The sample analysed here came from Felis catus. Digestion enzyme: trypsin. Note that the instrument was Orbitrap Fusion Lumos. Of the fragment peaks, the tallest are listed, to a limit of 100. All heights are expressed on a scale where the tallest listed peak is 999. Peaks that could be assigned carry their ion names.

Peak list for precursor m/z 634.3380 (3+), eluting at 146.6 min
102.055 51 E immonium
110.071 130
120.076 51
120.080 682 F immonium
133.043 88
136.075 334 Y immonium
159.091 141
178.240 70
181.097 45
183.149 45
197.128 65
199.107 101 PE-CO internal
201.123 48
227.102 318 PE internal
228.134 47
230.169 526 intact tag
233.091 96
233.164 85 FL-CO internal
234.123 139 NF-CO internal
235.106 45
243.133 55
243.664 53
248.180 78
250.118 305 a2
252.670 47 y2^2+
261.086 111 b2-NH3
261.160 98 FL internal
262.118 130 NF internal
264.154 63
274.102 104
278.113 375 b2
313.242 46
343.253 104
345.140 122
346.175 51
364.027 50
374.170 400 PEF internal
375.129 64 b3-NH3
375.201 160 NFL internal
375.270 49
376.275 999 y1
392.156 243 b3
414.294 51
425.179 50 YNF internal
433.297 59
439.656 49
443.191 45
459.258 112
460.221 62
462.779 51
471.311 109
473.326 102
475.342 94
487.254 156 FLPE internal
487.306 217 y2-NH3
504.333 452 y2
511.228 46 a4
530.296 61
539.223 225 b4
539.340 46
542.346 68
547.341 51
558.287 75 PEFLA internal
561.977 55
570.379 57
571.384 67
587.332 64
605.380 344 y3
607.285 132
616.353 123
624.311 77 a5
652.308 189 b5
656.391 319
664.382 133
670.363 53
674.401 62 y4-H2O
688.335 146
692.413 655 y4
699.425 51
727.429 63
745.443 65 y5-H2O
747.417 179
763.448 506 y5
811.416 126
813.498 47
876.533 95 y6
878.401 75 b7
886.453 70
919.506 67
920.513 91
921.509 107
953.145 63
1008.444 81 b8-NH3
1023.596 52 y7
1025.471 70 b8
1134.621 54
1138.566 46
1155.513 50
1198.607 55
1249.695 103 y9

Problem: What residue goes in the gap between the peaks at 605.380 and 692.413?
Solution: A residue mass of 87.032, that of serine (S), matches the observed gap of 87.033.

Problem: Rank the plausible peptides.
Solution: NYNFLPEFLASTQK[TMT6plex]
Probability: 99%

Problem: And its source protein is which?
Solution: Serpin domain-containing protein (SERPINB1, A0ABI7ZJH1), residues 173 to 186.